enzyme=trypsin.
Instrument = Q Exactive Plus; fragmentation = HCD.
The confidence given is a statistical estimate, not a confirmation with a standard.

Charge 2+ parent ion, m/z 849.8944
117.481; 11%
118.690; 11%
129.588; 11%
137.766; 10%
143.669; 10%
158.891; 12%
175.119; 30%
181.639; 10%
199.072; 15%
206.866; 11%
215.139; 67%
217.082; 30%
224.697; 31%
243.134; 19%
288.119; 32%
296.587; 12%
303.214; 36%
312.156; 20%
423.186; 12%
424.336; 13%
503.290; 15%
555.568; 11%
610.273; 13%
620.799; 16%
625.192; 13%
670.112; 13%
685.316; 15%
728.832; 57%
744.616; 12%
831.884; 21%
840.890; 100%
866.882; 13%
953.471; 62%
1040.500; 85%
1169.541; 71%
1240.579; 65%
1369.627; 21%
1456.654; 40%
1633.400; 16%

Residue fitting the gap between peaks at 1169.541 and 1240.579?
The gap amounts to 71.038; the matching residue is alanine (A) at residue mass 71.037.

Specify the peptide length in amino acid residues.
Residues: 15.

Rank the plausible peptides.
EISEAESGYETAEKR
Conf.: very high

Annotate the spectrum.
840.890 parent-H2O²⁺
1040.500 y9
1169.541 y10
215.139 a2
1240.579 y11
953.471 y8
728.832 y13²⁺
1456.654 y13
303.214 y2
288.119 internal SEA
175.119 y1
217.082 internal SE
1369.627 y12
312.156 b3-H2O
243.134 b2
620.799 y11²⁺
199.072 internal SE-H2O
685.316 y12²⁺
503.290 y4

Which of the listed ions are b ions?
b2.

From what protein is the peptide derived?
Short stop, isoform H (shot, A1Z9J3), residues 1577 to 1591.

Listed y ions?
y1, y2, y4, y8, y9, y10, y11, y12 and y13.